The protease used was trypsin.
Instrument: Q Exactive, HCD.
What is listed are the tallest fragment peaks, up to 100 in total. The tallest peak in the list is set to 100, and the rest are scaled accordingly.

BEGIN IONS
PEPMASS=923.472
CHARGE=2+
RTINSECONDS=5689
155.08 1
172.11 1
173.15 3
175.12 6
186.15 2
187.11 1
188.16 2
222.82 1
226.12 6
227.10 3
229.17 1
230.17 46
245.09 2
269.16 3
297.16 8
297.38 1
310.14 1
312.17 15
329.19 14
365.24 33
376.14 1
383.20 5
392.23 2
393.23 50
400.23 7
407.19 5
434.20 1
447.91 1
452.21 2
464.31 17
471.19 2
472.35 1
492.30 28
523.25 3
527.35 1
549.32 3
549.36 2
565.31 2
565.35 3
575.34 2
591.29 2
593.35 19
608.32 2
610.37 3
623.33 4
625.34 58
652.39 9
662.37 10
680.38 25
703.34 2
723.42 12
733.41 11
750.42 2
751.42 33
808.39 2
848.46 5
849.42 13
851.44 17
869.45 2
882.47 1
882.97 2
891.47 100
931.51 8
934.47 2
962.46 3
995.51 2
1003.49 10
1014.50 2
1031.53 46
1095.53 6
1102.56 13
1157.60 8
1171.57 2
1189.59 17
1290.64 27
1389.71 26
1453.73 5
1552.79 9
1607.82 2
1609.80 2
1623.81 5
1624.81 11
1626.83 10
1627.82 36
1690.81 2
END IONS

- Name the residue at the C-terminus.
  R (arginine).

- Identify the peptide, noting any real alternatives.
  - (tmt)-YVTSAPM(ox)PEPQAPGR | very strong, 99%

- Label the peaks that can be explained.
  int PG	155.08
y1	175.12
int PQ	226.12
int PE	227.10
cleaved tag	230.17
int PM(ox)	245.09
int PQA	297.16
y3-NH3	312.17
y3	329.19
a1	365.24
y4-NH3	383.20
b1	393.23
y4	400.23
int PEPQ	452.21
a2	464.31
int PM(ox)PE	471.19
b2	492.30
int PEPQA	523.25
a3	565.35
b3-H2O	575.34
b3	593.35
y6-NH3	608.32
y6	625.34
a4	652.39
b4-H2O	662.37
b4	680.38
a5	723.42
b5-H2O	733.41
b5	751.42
y8	851.44
precursor-CH4SO++	891.47
b7-CH4SO	931.51
y9-CH4SO	934.47
b7	995.51
y10-CH4SO	1031.53
y10	1095.53
y11-CH4SO	1102.56
b9-CH4SO	1157.60
y12-CH4SO	1189.59
y13-CH4SO	1290.64
y14-CH4SO	1389.71
b14-CH4SO	1607.82

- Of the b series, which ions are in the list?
  b1, b2, b3, b4, b5 and b7.

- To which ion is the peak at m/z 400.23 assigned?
  m/z 400.23 = y4; the last 4 residues (APGR), charge 1+.

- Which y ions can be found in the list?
  y1, y3, y4, y6, y8 and y10.

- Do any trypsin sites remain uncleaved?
  No site was missed.